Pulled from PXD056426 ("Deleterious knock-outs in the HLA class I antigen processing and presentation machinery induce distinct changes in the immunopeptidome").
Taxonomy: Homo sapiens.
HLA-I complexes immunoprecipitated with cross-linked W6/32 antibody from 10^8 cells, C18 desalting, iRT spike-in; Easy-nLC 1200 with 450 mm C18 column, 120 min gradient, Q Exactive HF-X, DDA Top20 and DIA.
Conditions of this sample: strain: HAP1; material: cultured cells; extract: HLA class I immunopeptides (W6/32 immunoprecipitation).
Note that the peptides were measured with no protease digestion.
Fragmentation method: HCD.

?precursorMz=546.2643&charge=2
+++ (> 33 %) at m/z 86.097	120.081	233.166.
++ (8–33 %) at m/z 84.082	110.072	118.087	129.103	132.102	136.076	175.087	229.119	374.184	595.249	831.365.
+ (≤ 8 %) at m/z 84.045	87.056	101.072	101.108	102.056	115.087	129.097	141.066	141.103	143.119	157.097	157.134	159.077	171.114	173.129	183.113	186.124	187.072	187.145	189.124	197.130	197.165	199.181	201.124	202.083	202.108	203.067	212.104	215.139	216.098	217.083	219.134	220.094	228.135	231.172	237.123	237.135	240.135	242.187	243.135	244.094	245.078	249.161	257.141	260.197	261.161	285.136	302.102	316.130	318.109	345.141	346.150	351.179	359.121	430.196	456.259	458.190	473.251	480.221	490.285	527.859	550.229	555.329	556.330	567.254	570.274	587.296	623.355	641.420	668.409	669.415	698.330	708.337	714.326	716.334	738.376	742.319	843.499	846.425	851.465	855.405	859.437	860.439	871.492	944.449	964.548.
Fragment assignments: 237.123 y2 +FA | 374.184 y3 +H | 473.251 y4 +V | 587.296 y5 +N | 716.334 y6 +E | 831.365 y7 +D | 944.449 y8 +L | 261.161 b2 +FL | 855.405 b7 | 570.274 y5-NH3 | 698.330 y6-H2O | 233.166 a2 | 201.124 int(LD-CO) | 216.098 int(EN-CO) | 217.083 int(DE-CO) | 229.119 int(LD) | 237.135 int(VH) | 244.094 int(EN) | 245.078 int(DE) | 257.141 int(HF-CO) | 285.136 int(HF) | 351.179 int(NVH) | 359.121 int(DEN) | 458.190 int(DENV) | 480.221 int(ENVH) | 84.045 imm(E-H2O) | 86.097 imm(L/I) | 87.056 imm(N) | 102.056 imm(E) | 110.072 imm(H) | 120.081 imm(F)
Leading candidate: FLDENVHFA
Certainty: very high
Theoretical neutral mass: 1090.5084 Da
Bond coverage: 7 of 8
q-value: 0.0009
Protein match: Dipeptidyl peptidase 8 (DPP8, Q6V1X1)
Protein positions: 831-839
Precursor neutral mass: 1090.514 Da
Residues whose order the peaks leave open: F8-A9